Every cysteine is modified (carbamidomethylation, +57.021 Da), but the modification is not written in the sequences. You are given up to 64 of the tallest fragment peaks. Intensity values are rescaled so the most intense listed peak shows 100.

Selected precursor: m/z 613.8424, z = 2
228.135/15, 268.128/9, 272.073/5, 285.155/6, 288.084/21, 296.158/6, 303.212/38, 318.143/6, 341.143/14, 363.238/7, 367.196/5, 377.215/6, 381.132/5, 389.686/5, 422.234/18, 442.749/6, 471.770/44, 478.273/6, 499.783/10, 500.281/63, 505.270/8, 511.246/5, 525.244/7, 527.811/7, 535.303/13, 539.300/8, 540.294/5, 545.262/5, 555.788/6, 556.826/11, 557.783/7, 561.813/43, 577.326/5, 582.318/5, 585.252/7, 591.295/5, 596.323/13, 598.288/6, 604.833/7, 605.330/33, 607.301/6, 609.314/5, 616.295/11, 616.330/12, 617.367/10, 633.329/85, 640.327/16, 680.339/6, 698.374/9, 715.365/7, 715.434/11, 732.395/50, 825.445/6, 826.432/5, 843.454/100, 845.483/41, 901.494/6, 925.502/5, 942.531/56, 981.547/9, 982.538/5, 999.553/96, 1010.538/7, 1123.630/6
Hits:
  NLGPLVNTDKR, probability 99%
Elemental formula: C52H91N17O17 | Theoretical neutral mass: 1225.6779 Da | Backbone bonds with an ion: 7 of 10 | Observed mass: 1225.670 Da | Order not shown by the fragments: N7-D9, K10-R11
Peak identities:
228.135/15 "b2", 268.128/9 "b3-NH3", 272.073/5 "?", 285.155/6 "b3", 288.084/21 "?", 296.158/6 "?", 303.212/38 "y2", 318.143/6 "?", 341.143/14 "?", 363.238/7 "?", 367.196/5 "?", 377.215/6 "?", 381.132/5 "?", 389.686/5 "?", 422.234/18 "?", 442.749/6 "?", 471.770/44 "y8^2", 478.273/6 "?", 499.783/10 "?", 500.281/63 "y9^2", 505.270/8 "?", 511.246/5 "?", 525.244/7 "?", 527.811/7 "?", 535.303/13 "?", 539.300/8 "?", 540.294/5 "?", 545.262/5 "?", 555.788/6 "?", 556.826/11 "y10^2", 557.783/7 "?", 561.813/43 "?", 577.326/5 "b6-NH3", 582.318/5 "?", 585.252/7 "?", 591.295/5 "?", 596.323/13 "?", 598.288/6 "?", 604.833/7 "precursor-H2O^2", 605.330/33 "precursor-NH3^2", 607.301/6 "?", 609.314/5 "?", 616.295/11 "y5-NH3", 616.330/12 "?", 617.367/10 "?", 633.329/85 "y5", 640.327/16 "int(PLVNTD)", 680.339/6 "?", 698.374/9 "?", 715.365/7 "y6-NH3", 715.434/11 "?", 732.395/50 "y6", 825.445/6 "?", 826.432/5 "?", 843.454/100 "?", 845.483/41 "y7", 901.494/6 "?", 925.502/5 "y8-NH3", 942.531/56 "y8", 981.547/9 "y9-H2O", 982.538/5 "y9-NH3", 999.553/96 "y9", 1010.538/7 "?", 1123.630/6 "?"

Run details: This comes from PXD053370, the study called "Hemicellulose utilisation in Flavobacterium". organism=Flavobacterium sp. F52. Sample details: strain: DSM2064 (UW101); material: whole cells; medium: minimal A medium with glucose. The digesting enzyme was trypsin. The instrument was Orbitrap Fusion.